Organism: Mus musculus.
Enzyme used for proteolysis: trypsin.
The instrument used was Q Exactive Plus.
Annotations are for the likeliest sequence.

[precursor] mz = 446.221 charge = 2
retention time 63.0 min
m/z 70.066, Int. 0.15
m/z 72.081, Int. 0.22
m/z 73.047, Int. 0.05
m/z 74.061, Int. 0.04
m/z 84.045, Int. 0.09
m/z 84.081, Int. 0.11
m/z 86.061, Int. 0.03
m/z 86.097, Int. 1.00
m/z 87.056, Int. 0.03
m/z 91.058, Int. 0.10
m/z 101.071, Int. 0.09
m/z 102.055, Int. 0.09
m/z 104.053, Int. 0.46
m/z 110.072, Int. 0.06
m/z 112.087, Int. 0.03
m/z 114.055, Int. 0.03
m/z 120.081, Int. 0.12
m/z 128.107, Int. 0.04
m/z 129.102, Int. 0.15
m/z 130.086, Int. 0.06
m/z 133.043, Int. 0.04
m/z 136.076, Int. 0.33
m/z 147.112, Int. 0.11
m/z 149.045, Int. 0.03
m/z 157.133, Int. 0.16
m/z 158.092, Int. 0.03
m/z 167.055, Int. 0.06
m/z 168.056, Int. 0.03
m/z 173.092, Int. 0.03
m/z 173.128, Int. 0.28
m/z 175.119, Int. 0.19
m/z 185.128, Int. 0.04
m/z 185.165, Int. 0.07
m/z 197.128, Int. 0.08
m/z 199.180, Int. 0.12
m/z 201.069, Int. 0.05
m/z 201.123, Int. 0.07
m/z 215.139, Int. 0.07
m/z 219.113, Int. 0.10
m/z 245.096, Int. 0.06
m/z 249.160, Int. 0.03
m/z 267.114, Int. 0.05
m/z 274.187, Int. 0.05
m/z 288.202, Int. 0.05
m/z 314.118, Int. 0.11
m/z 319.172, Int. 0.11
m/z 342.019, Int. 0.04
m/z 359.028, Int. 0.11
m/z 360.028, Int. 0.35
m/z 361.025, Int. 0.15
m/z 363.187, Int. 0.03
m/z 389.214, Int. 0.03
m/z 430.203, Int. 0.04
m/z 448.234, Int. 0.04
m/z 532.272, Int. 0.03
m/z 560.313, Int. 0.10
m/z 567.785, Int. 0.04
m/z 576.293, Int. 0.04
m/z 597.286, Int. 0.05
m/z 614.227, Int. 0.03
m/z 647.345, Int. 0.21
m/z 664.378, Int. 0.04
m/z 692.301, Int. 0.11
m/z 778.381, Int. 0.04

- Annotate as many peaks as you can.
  {"y_1": 175.119, "y_3": 319.172, "y_5": 560.313, "y_6": 647.345, "y_7": 778.381, "b_1": 114.055, "b_2": 245.096, "y_1-NH3": 158.092, "y_4-NH3": 430.203, "b_3-H2O": 314.118, "a_1": 86.061, "imm. Q-NH3": 84.045, "imm. L/I": 86.097, "imm. Q": 101.071, "imm. M": 104.053, "imm. R-NH3": 112.087}

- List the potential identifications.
  (+42.01)-AMSLQGSR
Estimated probability: 99%

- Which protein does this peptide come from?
  Syntaphilin (Snph, Q80U23), residues 2 to 9.